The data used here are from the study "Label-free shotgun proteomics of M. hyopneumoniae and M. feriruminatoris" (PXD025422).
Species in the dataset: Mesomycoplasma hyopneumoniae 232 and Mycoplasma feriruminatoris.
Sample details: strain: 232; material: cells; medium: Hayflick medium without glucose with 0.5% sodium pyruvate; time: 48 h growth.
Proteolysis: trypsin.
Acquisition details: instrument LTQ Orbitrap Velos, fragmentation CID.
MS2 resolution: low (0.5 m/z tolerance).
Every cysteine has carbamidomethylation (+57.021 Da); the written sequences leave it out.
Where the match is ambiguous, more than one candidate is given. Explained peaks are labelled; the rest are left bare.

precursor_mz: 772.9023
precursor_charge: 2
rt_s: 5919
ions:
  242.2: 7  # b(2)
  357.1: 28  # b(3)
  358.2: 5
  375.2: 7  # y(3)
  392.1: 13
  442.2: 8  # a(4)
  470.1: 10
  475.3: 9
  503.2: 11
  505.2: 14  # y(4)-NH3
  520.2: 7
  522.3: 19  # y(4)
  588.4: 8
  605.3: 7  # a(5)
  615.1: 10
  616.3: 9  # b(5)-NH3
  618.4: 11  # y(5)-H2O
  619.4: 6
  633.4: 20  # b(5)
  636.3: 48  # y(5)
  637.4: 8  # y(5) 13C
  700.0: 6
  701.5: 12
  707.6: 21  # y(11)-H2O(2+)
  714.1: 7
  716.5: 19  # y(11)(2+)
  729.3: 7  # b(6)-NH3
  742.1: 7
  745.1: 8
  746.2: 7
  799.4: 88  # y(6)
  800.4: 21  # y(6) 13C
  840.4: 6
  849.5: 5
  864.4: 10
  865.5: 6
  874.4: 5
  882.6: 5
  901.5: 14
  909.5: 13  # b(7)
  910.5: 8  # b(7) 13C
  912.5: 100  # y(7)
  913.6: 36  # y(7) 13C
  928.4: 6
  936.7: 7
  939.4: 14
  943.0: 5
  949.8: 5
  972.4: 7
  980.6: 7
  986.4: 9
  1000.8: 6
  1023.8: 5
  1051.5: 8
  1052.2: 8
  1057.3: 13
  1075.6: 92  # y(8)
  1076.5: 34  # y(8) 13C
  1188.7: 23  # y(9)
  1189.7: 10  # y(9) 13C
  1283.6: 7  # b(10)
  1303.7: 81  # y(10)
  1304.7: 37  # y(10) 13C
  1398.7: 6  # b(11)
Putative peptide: IQDLYLYNFLDK (99%)
PTMs: none | Formula: C74H109N15O21 | Monoisotopic mass: 1543.7922 Da | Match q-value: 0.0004 | Neutral mass: 1543.790 Da